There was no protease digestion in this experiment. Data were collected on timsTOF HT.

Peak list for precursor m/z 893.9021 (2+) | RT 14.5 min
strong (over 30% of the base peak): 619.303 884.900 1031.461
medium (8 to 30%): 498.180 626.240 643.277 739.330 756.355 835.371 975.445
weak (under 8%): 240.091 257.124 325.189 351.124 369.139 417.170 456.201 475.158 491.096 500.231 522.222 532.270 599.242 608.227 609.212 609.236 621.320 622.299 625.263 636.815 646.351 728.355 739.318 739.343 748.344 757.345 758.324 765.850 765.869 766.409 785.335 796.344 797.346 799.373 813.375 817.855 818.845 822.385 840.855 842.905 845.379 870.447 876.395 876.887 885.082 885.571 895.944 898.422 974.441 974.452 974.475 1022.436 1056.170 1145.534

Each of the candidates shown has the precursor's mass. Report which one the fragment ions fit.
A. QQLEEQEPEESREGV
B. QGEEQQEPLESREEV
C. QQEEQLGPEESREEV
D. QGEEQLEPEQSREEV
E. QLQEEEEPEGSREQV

Chosen: C (QQEEQLGPEESREEV). The number of matched b and y ions is 5 for A, 4 for B, 12 for C, 4 for D and 2 for E.

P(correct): 0.90
Explained peaks:
b2	257.124
b3-NH3	369.139
b4-NH3	498.180
internal EEQL	500.231
y4	532.270
y5	619.303
b5-H2O	625.263
b5-NH3	626.240
y11++	636.815
b5	643.277
a6	728.355
b6-NH3	739.330
y6	748.344
b6	756.355
y13-NH3++	757.345
y13++	765.850
b7-NH3	796.344
b7	813.375
b14++	835.371
parent-H2O++	884.900
y8	974.441
b9-NH3	1022.436
y9	1031.461